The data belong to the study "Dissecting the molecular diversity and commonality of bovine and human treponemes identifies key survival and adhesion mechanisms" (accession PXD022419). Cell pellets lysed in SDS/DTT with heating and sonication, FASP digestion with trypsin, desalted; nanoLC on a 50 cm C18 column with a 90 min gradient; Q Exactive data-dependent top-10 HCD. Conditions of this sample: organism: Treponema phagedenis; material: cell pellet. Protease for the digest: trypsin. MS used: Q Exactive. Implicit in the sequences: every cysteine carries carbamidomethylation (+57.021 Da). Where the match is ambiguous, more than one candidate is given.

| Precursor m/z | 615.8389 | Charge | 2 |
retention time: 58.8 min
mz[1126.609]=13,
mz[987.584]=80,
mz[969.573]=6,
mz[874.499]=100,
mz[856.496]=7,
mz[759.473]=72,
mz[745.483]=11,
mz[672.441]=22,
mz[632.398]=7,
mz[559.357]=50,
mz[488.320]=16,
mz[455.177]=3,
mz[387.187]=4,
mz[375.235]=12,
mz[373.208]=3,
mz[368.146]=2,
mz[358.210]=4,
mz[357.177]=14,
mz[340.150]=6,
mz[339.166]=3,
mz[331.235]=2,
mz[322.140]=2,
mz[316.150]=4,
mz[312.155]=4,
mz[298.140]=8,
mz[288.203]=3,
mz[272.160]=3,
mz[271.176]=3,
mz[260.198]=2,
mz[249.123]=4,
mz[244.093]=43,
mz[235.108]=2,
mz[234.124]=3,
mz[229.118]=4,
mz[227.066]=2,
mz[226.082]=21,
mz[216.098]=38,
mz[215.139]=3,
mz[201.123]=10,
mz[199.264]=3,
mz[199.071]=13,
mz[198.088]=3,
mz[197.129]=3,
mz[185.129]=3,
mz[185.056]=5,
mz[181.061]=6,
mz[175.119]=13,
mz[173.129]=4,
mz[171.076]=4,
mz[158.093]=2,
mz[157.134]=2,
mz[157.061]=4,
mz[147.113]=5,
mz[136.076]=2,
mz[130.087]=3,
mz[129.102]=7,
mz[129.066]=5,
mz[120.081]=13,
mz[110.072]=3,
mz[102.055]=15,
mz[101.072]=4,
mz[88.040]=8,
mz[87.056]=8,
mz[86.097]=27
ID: NELDSIALSIR
Match probability: 99%
Close rivals: -
Molecular formula: C52H91N15O19; Precursor error: +1.4 ppm; Bond coverage: 9 of 10; From protein: Transketolase (tkt, A0A0B7GWP7); Observed mass: 1229.663 Da
Assigned peaks:
mz[1126.609]=13 <none>,
mz[987.584]=80 <y9>,
mz[969.573]=6 <y9-H2O>,
mz[874.499]=100 <y8>,
mz[856.496]=7 <y8-H2O>,
mz[759.473]=72 <y7>,
mz[745.483]=11 <none>,
mz[672.441]=22 <y6>,
mz[632.398]=7 <none>,
mz[559.357]=50 <y5>,
mz[488.320]=16 <y4>,
mz[455.177]=3 <b4-NH3>,
mz[387.187]=4 <internal DSIA>,
mz[375.235]=12 <y3>,
mz[373.208]=3 <none>,
mz[368.146]=2 <none>,
mz[358.210]=4 <y3-NH3>,
mz[357.177]=14 <b3>,
mz[340.150]=6 <b3-NH3>,
mz[339.166]=3 <b3-H2O>,
mz[331.235]=2 <none>,
mz[322.140]=2 <none>,
mz[316.150]=4 <internal LDS>,
mz[312.155]=4 <none>,
mz[298.140]=8 <internal LDS-H2O>,
mz[288.203]=3 <y2>,
mz[272.160]=3 <internal SIA>,
mz[271.176]=3 <y2-NH3>,
mz[260.198]=2 <none>,
mz[249.123]=4 <none>,
mz[244.093]=43 <b2>,
mz[235.108]=2 <none>,
mz[234.124]=3 <none>,
mz[229.118]=4 <internal LD>,
mz[227.066]=2 <b2-NH3>,
mz[226.082]=21 <b2-H2O>,
mz[216.098]=38 <a2>,
mz[215.139]=3 <none>,
mz[201.123]=10 <internal SI>,
mz[199.264]=3 <none>,
mz[199.071]=13 <none>,
mz[198.088]=3 <none>,
mz[197.129]=3 <none>,
mz[185.129]=3 <internal IA>,
mz[185.056]=5 <none>,
mz[181.061]=6 <none>,
mz[175.119]=13 <y1>,
mz[173.129]=4 <internal SI-CO>,
mz[171.076]=4 <none>,
mz[158.093]=2 <y1-NH3>,
mz[157.134]=2 <internal IA-CO>,
mz[157.061]=4 <none>,
mz[147.113]=5 <none>,
mz[136.076]=2 <none>,
mz[130.087]=3 <none>,
mz[129.102]=7 <none>,
mz[129.066]=5 <none>,
mz[120.081]=13 <none>,
mz[110.072]=3 <none>,
mz[102.055]=15 <E immonium>,
mz[101.072]=4 <none>,
mz[88.040]=8 <D immonium>,
mz[87.056]=8 <a1>,
mz[86.097]=27 <L/I immonium>